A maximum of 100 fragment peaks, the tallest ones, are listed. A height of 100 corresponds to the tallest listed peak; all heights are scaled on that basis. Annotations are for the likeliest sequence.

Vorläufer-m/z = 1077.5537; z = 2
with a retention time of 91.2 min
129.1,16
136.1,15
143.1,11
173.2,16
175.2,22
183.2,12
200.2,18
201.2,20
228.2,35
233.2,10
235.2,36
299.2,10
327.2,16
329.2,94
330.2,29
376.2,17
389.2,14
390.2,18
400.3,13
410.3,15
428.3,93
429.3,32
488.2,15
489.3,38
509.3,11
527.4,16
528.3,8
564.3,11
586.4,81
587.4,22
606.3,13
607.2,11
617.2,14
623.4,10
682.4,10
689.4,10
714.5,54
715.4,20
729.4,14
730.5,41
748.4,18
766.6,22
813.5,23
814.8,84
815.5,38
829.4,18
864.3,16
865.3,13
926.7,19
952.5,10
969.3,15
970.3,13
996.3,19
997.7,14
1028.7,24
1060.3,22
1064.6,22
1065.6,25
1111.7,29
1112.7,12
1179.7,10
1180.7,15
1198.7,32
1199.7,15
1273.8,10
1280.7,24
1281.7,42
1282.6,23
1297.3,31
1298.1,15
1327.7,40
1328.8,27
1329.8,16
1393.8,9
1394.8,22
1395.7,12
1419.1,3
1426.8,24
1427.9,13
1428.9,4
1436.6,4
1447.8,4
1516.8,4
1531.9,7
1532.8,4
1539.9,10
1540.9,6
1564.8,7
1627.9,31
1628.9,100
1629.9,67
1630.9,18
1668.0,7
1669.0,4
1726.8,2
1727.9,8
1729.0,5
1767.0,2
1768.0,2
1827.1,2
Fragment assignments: 173.2 is a2, 175.2 is y1, 183.2 is b2-H2O, 201.2 is b2, 329.2 is b3, 400.3 is a4, 410.3 is b4-H2O, 428.3 is b4, 429.3 is b4 iso1, 509.3 is b5-H2O, 527.4 is b5, 606.3 is b6-H2O or y4-NH3, 623.4 is y4, 814.8 is y13++, 864.3 is y14++, 1064.6 is y8, 1179.7 is y9, 1280.7 is y10, 1393.8 is y11, 1531.9 is b14, 1532.8 is b14 iso1, 1627.9 is y13, 1726.8 is y14
Proposed sequence: TVQVVPHITDAIQEW[Dioxidation]VMR 65% / TVQVVPHITDAIQEWVM[Dioxidation]R 25%
Localization is not certain.
Protein: CTP synthase 1 (CTPS1, P17812)
Protein positions: 110-127
Taxon: Homo sapiens
Neutral mass: 2153.093 Da

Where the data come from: Taxon: Homo sapiens. The sample: strain: HEK293T; material: cells; extract: GFP-Trap immunoprecipitate, on-bead tryptic digest. Digestion was done with trypsin. Instrument: Orbitrap Fusion (fragmentation by HCD). Fragments were measured at unit resolution, so match them within 0.5 m/z.